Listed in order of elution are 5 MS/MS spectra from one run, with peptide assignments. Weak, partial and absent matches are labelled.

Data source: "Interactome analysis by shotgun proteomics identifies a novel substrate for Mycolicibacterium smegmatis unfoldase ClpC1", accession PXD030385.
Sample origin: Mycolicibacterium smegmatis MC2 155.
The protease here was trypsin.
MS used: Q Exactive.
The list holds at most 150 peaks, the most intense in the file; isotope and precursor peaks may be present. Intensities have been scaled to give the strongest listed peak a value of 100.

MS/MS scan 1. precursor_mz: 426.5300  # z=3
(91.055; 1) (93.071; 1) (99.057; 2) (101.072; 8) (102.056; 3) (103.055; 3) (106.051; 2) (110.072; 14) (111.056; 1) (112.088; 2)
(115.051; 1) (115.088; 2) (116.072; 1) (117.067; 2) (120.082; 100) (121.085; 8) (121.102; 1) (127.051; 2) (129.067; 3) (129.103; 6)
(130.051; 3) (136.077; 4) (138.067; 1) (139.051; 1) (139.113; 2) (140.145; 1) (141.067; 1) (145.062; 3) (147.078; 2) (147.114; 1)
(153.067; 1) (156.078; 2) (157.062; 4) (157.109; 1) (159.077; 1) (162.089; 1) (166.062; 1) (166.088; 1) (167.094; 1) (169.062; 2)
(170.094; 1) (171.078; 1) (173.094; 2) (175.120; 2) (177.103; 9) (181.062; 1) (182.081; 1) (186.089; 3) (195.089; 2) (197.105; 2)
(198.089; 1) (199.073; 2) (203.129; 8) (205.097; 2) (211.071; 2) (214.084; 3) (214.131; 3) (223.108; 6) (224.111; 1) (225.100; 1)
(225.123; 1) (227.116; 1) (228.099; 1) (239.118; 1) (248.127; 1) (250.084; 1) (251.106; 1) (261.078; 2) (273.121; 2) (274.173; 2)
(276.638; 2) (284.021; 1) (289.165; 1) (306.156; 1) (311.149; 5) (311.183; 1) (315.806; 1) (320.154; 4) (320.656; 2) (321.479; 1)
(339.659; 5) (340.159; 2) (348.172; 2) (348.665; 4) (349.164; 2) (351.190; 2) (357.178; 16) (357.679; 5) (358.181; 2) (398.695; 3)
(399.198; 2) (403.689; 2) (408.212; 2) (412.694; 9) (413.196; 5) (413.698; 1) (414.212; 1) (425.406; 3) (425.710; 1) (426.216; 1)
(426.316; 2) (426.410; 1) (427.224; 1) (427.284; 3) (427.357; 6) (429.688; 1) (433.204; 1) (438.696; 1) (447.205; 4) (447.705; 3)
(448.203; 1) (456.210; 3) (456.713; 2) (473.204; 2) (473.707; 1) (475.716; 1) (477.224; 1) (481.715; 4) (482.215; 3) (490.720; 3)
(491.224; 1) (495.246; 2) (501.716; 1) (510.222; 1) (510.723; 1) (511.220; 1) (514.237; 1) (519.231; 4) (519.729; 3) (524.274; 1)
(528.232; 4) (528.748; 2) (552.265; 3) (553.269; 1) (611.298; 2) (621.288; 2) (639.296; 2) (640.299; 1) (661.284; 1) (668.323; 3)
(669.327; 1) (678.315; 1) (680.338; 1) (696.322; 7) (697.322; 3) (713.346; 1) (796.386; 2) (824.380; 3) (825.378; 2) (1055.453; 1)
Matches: {"GRHGSGSGQSPGHG": "90%"}
Labelled peaks: {"99.057": "b2-17^2", "101.072": "Imm-Q", "110.072": "Imm-H", "112.088": "Imm-R-17", "167.094": "b3-18^2", "195.089": "y2-18", "197.105": "b2-17", "214.131": "b2", "239.118": "b5-18^2", "248.127": "b5^2", "273.121": "int SGQ", "276.638": "b6^2", "311.149": "b7-18^2", "320.154": "b7^2", "320.656": "b7^2 iso1", "339.659": "b8-18^2", "340.159": "b8-18^2 iso1", "348.665": "b8^2", "349.164": "y4-18", "351.190": "b3", "403.689": "b9-18^2", "408.212": "b4", "412.694": "b9^2", "413.196": "b9^2 iso1", "413.698": "b9^2 iso2", "447.205": "b10-18^2", "447.705": "b10-18^2 iso1", "448.203": "b10-18^2 iso2", "456.210": "b10^2", "456.713": "b10^2 iso1", "495.246": "b5", "524.274": "a6", "552.265": "b6", "553.269": "b6 iso1", "621.288": "b7-18", "639.296": "b7", "640.299": "b7 iso1", "668.323": "a8", "669.327": "a8 iso1", "678.315": "b8-18", "696.322": "b8", "697.322": "b8 iso1", "796.386": "a9", "824.380": "b9", "825.378": "b9 iso1"}

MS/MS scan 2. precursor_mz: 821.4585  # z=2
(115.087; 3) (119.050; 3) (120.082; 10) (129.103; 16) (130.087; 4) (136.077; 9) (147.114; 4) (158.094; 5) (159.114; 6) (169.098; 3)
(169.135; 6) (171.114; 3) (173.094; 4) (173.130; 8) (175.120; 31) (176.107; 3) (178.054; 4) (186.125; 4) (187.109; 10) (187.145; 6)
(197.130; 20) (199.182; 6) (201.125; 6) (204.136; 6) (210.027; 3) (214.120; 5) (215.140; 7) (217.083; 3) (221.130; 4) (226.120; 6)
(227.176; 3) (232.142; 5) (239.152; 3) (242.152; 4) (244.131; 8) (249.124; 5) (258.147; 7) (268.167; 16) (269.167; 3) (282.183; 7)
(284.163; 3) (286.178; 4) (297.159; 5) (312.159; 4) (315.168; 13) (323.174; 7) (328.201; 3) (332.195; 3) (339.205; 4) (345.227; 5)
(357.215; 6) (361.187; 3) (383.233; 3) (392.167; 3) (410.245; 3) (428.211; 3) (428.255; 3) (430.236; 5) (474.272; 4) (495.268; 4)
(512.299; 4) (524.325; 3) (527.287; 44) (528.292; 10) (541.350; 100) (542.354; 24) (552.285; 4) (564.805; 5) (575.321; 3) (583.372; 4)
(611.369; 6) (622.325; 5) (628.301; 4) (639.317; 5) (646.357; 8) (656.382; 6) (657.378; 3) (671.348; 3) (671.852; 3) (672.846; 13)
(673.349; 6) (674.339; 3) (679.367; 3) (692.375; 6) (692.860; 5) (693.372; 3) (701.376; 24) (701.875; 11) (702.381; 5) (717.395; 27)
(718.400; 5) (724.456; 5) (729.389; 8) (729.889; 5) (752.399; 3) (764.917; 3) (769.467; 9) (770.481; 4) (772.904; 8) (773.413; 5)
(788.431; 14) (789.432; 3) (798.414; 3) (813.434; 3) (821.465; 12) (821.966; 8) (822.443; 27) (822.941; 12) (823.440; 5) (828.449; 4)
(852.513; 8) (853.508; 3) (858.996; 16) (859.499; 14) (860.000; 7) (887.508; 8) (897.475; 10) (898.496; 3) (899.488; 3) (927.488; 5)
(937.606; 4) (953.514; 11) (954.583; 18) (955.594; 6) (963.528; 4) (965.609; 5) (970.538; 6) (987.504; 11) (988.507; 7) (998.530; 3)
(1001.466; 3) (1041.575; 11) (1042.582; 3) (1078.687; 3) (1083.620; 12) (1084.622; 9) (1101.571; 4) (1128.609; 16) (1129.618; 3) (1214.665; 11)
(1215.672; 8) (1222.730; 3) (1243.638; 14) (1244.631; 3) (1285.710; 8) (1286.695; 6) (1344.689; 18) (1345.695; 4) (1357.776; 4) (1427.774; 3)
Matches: {"LTAAAMEGKLDPVIGR": "99%"}
Labelled peaks: {"158.094": "y1-17", "175.120": "y1", "187.145": "a2", "197.130": "b2-18", "214.120": "int AAA", "215.140": "b2", "226.120": "int TAA-18", "232.142": "y2", "244.131": "int TAA", "268.167": "b3-18", "286.178": "b3", "297.159": "int EGK-18", "312.159": "int DPV", "315.168": "int EGK", "328.201": "y3-17", "339.205": "b4-18", "345.227": "y3", "357.215": "b4", "410.245": "b5-18", "428.255": "b5", "524.325": "y5-17", "541.350": "y5", "542.354": "y5 iso1", "656.382": "y6", "764.917": "y15^2", "769.467": "y7", "821.465": "p^2", "821.966": "p^2 iso1", "954.583": "y9", "955.594": "y9 iso1", "1083.620": "y10", "1084.622": "y10 iso1", "1101.571": "b11", "1214.665": "y11", "1215.672": "y11 iso1", "1285.710": "y12", "1427.774": "y14"}

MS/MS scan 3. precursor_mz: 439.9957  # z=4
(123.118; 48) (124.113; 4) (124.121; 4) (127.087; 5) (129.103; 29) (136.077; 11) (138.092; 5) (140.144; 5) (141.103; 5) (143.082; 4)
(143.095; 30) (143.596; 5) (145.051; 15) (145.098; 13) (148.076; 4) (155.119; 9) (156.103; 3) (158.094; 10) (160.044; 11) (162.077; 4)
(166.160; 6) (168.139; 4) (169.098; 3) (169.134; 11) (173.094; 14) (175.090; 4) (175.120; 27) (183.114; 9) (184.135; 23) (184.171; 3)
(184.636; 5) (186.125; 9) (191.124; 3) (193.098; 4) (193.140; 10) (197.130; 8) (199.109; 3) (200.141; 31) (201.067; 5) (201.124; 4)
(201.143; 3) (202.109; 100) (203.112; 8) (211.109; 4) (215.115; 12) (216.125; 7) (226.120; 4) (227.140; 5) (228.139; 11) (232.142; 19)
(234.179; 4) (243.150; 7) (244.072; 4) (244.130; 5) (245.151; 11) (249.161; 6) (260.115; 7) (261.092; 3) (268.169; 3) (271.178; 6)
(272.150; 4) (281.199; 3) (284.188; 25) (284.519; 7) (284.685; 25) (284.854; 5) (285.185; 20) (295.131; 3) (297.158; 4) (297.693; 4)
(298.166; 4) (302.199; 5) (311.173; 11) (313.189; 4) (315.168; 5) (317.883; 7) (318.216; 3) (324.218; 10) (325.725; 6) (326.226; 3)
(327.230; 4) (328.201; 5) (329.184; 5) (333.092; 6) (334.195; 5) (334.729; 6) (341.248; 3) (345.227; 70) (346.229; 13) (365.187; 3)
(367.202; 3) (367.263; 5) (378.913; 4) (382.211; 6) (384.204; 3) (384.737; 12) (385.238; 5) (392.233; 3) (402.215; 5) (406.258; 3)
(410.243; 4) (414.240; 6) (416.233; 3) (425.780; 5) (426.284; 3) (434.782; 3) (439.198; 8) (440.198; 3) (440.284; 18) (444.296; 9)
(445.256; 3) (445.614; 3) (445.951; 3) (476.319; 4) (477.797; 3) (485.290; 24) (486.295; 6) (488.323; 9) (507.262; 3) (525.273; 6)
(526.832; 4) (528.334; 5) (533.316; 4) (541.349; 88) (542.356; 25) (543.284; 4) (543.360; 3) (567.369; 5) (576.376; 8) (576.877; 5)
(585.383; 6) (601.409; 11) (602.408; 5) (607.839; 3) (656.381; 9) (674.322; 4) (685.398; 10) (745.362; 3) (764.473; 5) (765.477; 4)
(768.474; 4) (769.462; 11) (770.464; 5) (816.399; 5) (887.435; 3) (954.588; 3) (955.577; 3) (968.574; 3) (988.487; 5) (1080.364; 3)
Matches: {"NLTAAAMEGKLDPVIGR with an M+1 precursor": "99%"}
Labelled peaks: {"158.094": "y1-17", "175.120": "y1", "200.141": "a2", "201.143": "a2 iso1", "211.109": "b2-17", "215.115": "y2-17", "226.120": "int TAA-18", "228.139": "b2", "232.142": "y2", "244.130": "int TAA", "271.178": "y5^2", "297.158": "int EGK-18", "311.173": "b3-18", "315.168": "int EGK", "328.201": "y3-17", "329.184": "b3", "345.227": "y3", "346.229": "y3 iso1", "382.211": "b4-18", "414.240": "int GKLD", "426.284": "y4-18", "444.296": "y4", "477.797": "y9^2", "525.273": "b6-17", "533.316": "y10-18^2", "541.349": "y5", "542.356": "y5 iso1", "543.360": "y5 iso2", "607.839": "y11^2", "656.381": "y6", "769.462": "y7", "770.464": "y7 iso1", "954.588": "y9"}

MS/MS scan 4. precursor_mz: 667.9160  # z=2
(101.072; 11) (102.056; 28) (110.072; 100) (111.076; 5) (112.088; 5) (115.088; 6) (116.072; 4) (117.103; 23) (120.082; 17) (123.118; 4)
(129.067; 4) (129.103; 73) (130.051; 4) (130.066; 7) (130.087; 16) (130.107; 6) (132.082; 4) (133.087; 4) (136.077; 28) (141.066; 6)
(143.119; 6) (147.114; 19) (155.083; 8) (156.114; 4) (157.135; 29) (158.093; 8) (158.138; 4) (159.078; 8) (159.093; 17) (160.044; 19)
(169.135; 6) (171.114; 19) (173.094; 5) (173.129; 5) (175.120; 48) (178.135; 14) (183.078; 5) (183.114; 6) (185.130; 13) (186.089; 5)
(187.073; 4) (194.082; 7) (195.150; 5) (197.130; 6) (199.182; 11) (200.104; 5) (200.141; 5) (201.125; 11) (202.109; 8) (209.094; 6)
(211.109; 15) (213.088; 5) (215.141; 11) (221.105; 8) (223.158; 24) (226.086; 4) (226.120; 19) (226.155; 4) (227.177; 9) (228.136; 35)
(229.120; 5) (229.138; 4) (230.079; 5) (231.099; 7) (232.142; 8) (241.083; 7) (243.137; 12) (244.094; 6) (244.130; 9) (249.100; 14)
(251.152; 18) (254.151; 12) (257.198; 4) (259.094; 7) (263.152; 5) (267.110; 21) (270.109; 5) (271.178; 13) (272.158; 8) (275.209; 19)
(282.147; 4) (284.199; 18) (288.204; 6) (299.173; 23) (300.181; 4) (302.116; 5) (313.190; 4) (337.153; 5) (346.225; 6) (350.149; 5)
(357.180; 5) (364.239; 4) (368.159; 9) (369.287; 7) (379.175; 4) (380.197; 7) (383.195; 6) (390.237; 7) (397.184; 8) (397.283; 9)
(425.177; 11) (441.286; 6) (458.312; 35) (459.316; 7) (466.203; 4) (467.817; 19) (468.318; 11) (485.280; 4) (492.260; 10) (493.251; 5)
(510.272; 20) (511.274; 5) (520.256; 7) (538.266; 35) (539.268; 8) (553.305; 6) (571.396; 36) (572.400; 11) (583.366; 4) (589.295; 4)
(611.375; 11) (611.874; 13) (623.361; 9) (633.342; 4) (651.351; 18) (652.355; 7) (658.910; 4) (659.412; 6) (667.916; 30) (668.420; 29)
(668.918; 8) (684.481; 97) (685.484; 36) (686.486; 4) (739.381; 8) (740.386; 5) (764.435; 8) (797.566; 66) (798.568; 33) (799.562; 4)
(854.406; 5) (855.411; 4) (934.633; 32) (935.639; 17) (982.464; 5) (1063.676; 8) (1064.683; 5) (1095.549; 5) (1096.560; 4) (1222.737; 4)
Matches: {"IGTEHILLGLIR": "99%"}
Labelled peaks: {"102.056": "Imm-E", "110.072": "Imm-H", "111.076": "Imm-H iso1", "112.088": "Imm-R-17", "141.066": "int GT-18", "143.119": "a2", "158.093": "y1-17", "159.078": "int GT", "171.114": "b2", "175.120": "y1", "199.182": "int IL-28", "213.088": "int TE-18", "223.158": "int HI-28", "227.177": "int IL", "231.099": "int TE", "249.100": "int EH-18", "251.152": "int HI", "254.151": "b3-18", "267.110": "int EH", "271.178": "y2-17", "284.199": "int LLG", "288.204": "y2", "350.149": "int TEH-18", "364.239": "int HIL", "368.159": "int TEH", "380.197": "int EHI", "383.195": "b4-18", "397.283": "int ILLG", "441.286": "y4-17", "458.312": "y4", "459.316": "y4 iso1", "467.817": "y8^2", "468.318": "y8^2 iso1", "510.272": "a5", "511.274": "a5 iso1", "520.256": "b5-18", "538.266": "b5", "539.268": "b5 iso1", "571.396": "y5", "572.400": "y5 iso1", "611.375": "y11^2", "611.874": "y11^2 iso1", "633.342": "b6-18", "651.351": "b6", "652.355": "b6 iso1", "658.910": "p-18^2", "659.412": "p-18^2 iso1", "667.916": "p^2", "668.420": "p^2 iso1", "668.918": "p^2 iso2", "684.481": "y6", "685.484": "y6 iso1", "686.486": "y6 iso2", "764.435": "b7", "797.566": "y7", "798.568": "y7 iso1", "934.633": "y8", "935.639": "y8 iso1", "1063.676": "y9", "1064.683": "y9 iso1"}

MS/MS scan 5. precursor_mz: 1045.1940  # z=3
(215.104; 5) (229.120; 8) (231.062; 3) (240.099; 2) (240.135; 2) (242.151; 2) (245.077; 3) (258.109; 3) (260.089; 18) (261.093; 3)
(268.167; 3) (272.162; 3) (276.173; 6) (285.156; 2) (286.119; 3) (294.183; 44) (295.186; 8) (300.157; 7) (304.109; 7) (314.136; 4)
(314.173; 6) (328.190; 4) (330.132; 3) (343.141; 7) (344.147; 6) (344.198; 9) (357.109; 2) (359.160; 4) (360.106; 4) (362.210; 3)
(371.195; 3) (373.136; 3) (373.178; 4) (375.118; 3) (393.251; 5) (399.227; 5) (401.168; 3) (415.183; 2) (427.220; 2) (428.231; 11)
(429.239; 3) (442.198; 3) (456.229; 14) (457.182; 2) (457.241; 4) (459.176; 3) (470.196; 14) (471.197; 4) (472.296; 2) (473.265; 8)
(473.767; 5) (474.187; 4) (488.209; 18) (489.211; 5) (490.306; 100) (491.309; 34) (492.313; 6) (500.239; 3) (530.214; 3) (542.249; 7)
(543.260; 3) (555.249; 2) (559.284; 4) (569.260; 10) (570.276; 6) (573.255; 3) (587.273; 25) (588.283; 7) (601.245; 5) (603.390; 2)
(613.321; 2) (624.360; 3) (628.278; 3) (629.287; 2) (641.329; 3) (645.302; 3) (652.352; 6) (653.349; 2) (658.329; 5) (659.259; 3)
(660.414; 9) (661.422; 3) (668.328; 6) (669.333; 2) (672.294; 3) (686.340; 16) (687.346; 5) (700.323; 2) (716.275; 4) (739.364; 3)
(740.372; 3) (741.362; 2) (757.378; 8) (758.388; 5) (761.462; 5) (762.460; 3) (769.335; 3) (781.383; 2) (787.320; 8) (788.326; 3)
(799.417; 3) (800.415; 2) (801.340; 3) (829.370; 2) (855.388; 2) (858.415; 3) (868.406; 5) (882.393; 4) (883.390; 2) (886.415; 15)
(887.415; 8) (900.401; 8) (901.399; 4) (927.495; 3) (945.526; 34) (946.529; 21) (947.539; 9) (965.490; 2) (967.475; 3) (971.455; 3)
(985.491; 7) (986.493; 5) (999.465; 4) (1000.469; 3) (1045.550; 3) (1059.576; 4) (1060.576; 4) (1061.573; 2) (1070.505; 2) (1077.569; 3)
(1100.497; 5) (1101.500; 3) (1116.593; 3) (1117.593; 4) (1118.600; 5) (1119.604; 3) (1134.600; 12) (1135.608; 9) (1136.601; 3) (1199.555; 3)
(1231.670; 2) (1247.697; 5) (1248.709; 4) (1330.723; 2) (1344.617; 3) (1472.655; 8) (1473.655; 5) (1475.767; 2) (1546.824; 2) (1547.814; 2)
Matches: {"GQ[Deamidated]LEALQVDGGRLEAELRSMQDVVEDFK": "25%"}
Labelled peaks: {"272.162": "a3", "276.173": "y2-18", "294.183": "y2", "295.186": "y2 iso1", "300.157": "b3", "500.239": "b5", "613.321": "b6", "668.328": "y11-18^2"}